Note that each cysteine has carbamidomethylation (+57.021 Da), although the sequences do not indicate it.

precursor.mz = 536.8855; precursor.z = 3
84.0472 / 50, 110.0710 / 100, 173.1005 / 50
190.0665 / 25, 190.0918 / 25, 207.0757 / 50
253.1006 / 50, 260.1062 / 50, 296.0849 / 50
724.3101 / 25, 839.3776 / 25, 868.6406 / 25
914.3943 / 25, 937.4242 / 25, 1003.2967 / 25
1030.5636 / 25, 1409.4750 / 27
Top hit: CVEDASDELADNDR
Match confidence: toss-up
Also possible: n/a
Fragment matches: 84.0472: immonium E-H2O, 260.1062: b2

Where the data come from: Phosphopeptide enrichment by HAMMOC (hydroxy acid-modified metal oxide chromatography) followed by LC-MS/MS; some runs analyse a precipitate fraction. Digestion enzyme: trypsin.